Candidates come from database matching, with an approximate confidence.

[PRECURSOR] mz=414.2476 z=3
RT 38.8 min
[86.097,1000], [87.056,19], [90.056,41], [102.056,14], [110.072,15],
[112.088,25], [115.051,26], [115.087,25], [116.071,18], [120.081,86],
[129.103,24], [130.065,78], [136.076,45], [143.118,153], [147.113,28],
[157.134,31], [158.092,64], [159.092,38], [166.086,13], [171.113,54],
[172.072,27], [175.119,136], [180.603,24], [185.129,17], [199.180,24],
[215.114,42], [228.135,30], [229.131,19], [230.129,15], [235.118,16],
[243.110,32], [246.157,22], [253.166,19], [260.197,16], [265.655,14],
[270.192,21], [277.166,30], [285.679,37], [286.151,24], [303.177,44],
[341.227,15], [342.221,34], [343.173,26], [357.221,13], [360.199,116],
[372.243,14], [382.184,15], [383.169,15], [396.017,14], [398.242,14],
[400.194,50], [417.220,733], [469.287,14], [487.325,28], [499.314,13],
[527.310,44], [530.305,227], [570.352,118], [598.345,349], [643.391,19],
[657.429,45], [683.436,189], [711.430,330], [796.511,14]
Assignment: LRAWALLGGGAR (99%)
Modified residues: none
Molecular formula: C56H93N19O13
Theoretical neutral mass: 1239.7200 Da
Mass error: +0.8 ppm
Explained intensity: 84%
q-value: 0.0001
From protein: Uncharacterized protein (MXAN_6751, Q1CXK5)
Measured neutral mass: 1239.721 Da
Order not shown by the fragments: L1-R2
Ions assigned:
[86.097,1000] <Imm-L/I>, [87.056,19] <internal GG-28>, [90.056,41] <unassigned>, [102.056,14] <unassigned>, [110.072,15] <unassigned>,
[112.088,25] <Imm-R-17>, [115.051,26] <internal GG>, [115.087,25] <unassigned>, [116.071,18] <unassigned>, [120.081,86] <unassigned>,
[129.103,24] <unassigned>, [130.065,78] <unassigned>, [136.076,45] <unassigned>, [143.118,153] <internal LG-28>, [147.113,28] <unassigned>,
[157.134,31] <internal AL-28>, [158.092,64] <y1-17>, [159.092,38] <Imm-W>, [166.086,13] <unassigned>, [171.113,54] <internal LG>,
[172.072,27] <internal GGG>, [175.119,136] <y1>, [180.603,24] <y4(2+)>, [185.129,17] <internal AL>, [199.180,24] <unassigned>,
[215.114,42] <unassigned>, [228.135,30] <internal LGG>, [229.131,19] <y2-17>, [230.129,15] <unassigned>, [235.118,16] <unassigned>,
[243.110,32] <internal GGGA>, [246.157,22] <y2>, [253.166,19] <b2-17>, [260.197,16] <unassigned>, [265.655,14] <y6(2+)>,
[270.192,21] <b2>, [277.166,30] <unassigned>, [285.679,37] <unassigned>, [286.151,24] <y3-17>, [303.177,44] <y3>,
[341.227,15] <b3>, [342.221,34] <unassigned>, [343.173,26] <y4-17>, [357.221,13] <unassigned>, [360.199,116] <y4>,
[372.243,14] <unassigned>, [382.184,15] <unassigned>, [383.169,15] <unassigned>, [396.017,14] <unassigned>, [398.242,14] <unassigned>,
[400.194,50] <y5-17>, [417.220,733] <y5>, [469.287,14] <unassigned>, [487.325,28] <unassigned>, [499.314,13] <a4>,
[527.310,44] <b4>, [530.305,227] <y6>, [570.352,118] <a5>, [598.345,349] <b5>, [643.391,19] <y7>,
[657.429,45] <unassigned>, [683.436,189] <a6>, [711.430,330] <b6>, [796.511,14] <unassigned>

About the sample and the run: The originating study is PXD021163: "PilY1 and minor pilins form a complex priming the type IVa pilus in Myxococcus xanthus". Derived from Myxococcus xanthus DK 1622. The sample: strain: DK1622 derivative. The sample was digested using trypsin. Spectra from Q Exactive.